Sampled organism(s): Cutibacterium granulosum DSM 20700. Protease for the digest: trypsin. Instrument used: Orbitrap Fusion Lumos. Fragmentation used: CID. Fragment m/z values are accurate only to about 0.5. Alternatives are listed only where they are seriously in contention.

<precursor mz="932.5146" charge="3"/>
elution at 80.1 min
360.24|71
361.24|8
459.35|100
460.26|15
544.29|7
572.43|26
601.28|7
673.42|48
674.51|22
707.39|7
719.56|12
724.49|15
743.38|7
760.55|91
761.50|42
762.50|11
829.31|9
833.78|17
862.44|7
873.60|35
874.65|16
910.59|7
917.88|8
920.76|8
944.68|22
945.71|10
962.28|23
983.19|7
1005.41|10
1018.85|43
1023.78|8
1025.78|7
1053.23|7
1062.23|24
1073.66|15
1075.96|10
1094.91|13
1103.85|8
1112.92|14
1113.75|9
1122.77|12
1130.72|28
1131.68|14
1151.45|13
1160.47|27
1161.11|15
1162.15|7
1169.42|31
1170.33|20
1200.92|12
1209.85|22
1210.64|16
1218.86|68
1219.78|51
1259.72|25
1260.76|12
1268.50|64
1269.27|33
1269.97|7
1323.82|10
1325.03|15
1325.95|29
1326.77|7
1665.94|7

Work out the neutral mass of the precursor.
2794.522 Da = 3 × (m/z − 1.00728).

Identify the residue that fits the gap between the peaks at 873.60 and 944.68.
The separation is 71.08, consistent with alanine (A) at residue mass 71.04.

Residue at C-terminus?
The residue is lysine (K).

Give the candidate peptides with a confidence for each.
- VIAAHGTLFIVAEDVEGEALSTLVVNK - very strong

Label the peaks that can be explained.
- y3, 360.24
- y3 M+1, 361.24
- y4, 459.35
- y4 M+1, 460.26
- y5, 572.43
- y6, 673.42
- y6 M+1, 674.51
- b14²⁺, 719.56
- y7, 760.55
- y7 M+1, 761.50
- b16²⁺, 833.78
- y8, 873.60
- y8 M+1, 874.65
- b9, 910.59
- y9, 944.68
- y9 M+1, 945.71
- b19²⁺, 962.28
- b20²⁺, 1018.85
- b10, 1023.78
- b21-H2O²⁺, 1053.23
- b21²⁺, 1062.23
- y10, 1073.66
- b22-H2O²⁺, 1103.85
- b22²⁺, 1112.92
- b11, 1122.77
- y11, 1130.72
- y11 M+1, 1131.68
- b23²⁺, 1169.42
- b24-H2O²⁺, 1209.85
- b24²⁺, 1218.86
- y12, 1259.72
- y12 M+1, 1260.76
- b25²⁺, 1268.50
- b16, 1665.94

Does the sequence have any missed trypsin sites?
No.

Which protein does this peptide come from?
60 kDa chaperonin (H641_06158, U1FB68), residues 239 to 265; number of other genes with the same peptide: 1.

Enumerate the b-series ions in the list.
b9, b10, b11, b14, b16, b19, b20, b21, b22, b23, b24 and b25.